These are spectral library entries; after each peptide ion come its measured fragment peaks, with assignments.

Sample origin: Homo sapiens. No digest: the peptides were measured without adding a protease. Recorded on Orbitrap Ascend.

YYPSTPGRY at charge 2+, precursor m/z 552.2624
* 136.076; 16 = Imm-Y
* 157.097; 2 = int. PS-CO
* 167.082; 1 = int. PS-H2O
* 185.092; 2 = int. PS
* 246.632; 2 = y4++
* 268.129; 3 = int. PST-H2O
* 286.139; 1 = int. PST
* 299.139; 24 = a2
* 327.134; 3 = b2
* 492.257; 13 = y4
* 575.294; 8 = y5-H2O
* 593.305; 8 = y5
* 614.327; 2
* 680.337; 13 = y6
* 733.365; 1
* 741.369; 6
* 759.380; 4 = y7-H2O
* 760.370; 1 = y7-NH3
* 777.390; 100 = y7
* 940.458; 2 = y8
* 1038.631; 1
* 1085.583; 1
* 1102.629; 9
Certainty: 0.99

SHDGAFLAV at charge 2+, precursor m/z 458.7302
* 118.086; 20 = y1
* 120.081; 12 = Imm-F
* 129.102; 7
* 132.102; 6
* 133.086; 18
* 136.076; 5
* 143.118; 10
* 187.144; 16
* 189.124; 30 = y2
* 215.139; 7
* 221.084; 6
* 225.099; 9 = b2
* 233.150; 7
* 245.186; 11
* 253.094; 4 = int. HD
* 263.143; 5
* 340.126; 5 = b3
* 395.733; 4
* 400.725; 16
* 440.105; 5
* 440.190; 5 = a5
* 445.267; 8
* 468.184; 23 = b5
* 485.273; 15
* 584.342; 6
* 587.256; 13 = a6
* 594.303; 5
* 597.241; 14 = b6-H2O
* 615.253; 100 = b6
* 652.306; 5
* 655.378; 19
* 686.288; 8
* 700.342; 24 = a7
* 705.371; 7
* 710.327; 14 = b7-H2O
* 728.337; 88 = b7
* 781.365; 8 = b8-H2O
* 786.420; 5
* 799.372; 28 = b8
* 917.246; 5
Certainty: 0.99

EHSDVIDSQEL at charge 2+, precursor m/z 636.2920
* 111.044; 29
* 132.102; 15 = y1
* 133.086; 55
* 137.060; 14
* 141.055; 18
* 155.071; 26
* 169.050; 13
* 177.112; 21
* 195.123; 15
* 197.129; 12
* 199.097; 31
* 216.098; 14 = int. SQ
* 239.149; 15
* 243.122; 21
* 243.135; 63 = y2-H2O
* 249.099; 16 = b2-H2O
* 258.108; 12 = int. QE
* 267.109; 21 = b2
* 283.176; 17
* 287.149; 23
* 331.175; 14
* 369.154; 12
* 451.158; 21 = b4-H2O
* 469.168; 17 = b4
* 513.197; 16
* 522.230; 12
* 550.227; 31 = b5-H2O
* 568.237; 80 = b5
* 601.308; 28
* 619.318; 100
* 663.310; 17 = b6-H2O
* 681.321; 89 = b6
* 778.340; 19 = b7-H2O
* 796.349; 71 = b7
* 865.372; 29 = b8-H2O
* 883.383; 34 = b8
* 993.427; 43 = b9-H2O
* 1011.439; 59 = b9
* 1122.473; 26 = b10-H2O
* 1140.484; 39 = b10
Certainty: 0.99

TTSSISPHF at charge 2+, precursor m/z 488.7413
* 110.071; 26 = Imm-H
* 120.081; 16 = Imm-F
* 129.102; 13
* 130.086; 31
* 133.086; 10
* 136.076; 24
* 157.097; 24
* 159.113; 18
* 173.129; 15
* 175.108; 33 = a2
* 183.150; 19
* 185.092; 12 = b2-H2O
* 203.103; 24 = b2
* 206.122; 15
* 211.144; 14
* 233.129; 11
* 237.135; 20
* 279.134; 29
* 303.146; 38 = y2
* 374.209; 33
* 376.187; 11
* 391.766; 10
* 400.198; 33 = y3
* 409.229; 36
* 457.723; 14
* 469.232; 15
* 479.297; 18
* 671.393; 12
* 672.393; 20
* 687.345; 30 = y6
* 709.472; 11
* 740.339; 35
* 756.369; 12 = y7-H2O
* 770.461; 16
* 774.378; 100 = y7
* 792.507; 35
* 839.406; 11
* 877.393; 29
* 975.601; 95
* 1150.601; 21
Certainty: 0.99